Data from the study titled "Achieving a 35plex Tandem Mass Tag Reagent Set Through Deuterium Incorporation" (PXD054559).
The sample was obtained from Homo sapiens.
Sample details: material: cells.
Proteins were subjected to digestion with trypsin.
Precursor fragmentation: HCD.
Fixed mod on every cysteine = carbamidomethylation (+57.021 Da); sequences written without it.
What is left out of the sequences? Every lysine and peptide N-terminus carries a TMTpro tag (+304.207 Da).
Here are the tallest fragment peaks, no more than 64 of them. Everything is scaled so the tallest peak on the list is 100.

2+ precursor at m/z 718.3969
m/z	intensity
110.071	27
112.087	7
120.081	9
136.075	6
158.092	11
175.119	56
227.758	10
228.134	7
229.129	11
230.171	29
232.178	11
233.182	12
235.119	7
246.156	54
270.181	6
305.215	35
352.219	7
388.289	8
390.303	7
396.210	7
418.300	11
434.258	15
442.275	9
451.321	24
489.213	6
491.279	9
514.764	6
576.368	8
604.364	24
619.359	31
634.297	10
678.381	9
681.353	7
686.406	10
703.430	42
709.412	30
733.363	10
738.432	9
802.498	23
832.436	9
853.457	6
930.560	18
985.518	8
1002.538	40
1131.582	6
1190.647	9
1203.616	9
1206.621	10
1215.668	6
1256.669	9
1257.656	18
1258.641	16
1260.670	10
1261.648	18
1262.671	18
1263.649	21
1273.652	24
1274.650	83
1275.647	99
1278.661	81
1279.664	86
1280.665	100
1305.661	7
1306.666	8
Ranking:
#1 EGLVVQMEAR (confidence 0.99)
Modifications: only the fixed ones | Elemental formula: C55[13C]7H107N15[15N]2O19S | Theoretical neutral mass: 1434.7825 Da | Precursor mass error: -2.3 ppm | Explained intensity: 31% | Bond coverage: 8 of 9 | Measured neutral mass: 1434.779 Da
Assignments:
imm. R-NH3 112.087
y1-NH3 158.092
y1 175.119
y2-NH3 229.129
y2 246.156
internal GLV 270.181
cleaved tag 305.215
b1 434.258
y4-NH3 489.213
b2 491.279
a3 576.368
b3 604.364
y5 634.297
b4 703.430
y6 733.363
b5 802.498
y7 832.436
b6 930.560
y9-NH3 985.518
y9 1002.538
b8 1190.647